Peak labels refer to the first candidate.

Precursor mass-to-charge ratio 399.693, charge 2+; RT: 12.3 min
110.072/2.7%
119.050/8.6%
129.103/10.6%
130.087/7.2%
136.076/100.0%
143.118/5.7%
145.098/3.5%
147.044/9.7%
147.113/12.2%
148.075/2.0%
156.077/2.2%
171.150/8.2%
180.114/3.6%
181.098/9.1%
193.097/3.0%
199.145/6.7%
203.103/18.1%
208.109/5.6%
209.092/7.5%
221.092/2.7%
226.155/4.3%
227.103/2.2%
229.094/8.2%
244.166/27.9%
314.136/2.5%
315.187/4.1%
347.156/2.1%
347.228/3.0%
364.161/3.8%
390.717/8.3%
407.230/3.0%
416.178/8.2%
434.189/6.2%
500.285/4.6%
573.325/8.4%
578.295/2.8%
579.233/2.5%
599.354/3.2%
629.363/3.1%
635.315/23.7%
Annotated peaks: y1-H2O at 129.103 | y1-NH3 at 130.087 | imm(Y) at 136.076 | y1 at 147.113 | a2 at 193.097 | b2 at 221.092 | y2-H2O at 226.155 | internal-GGN at 229.094 | y2 at 244.166 | y3 at 407.230 | y5 at 578.295 | y6 at 635.315
Peptide: YGGNYPK
How sure: 98%
Modified residues: none
Theoretical neutral mass: 797.3708 Da
Intensity explained: 57%
Cleavages seen: 5 of 6
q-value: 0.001
Order taken from the database: G3-N4

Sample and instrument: Enzyme: trypsin. Instrument: Q Exactive HF, HCD.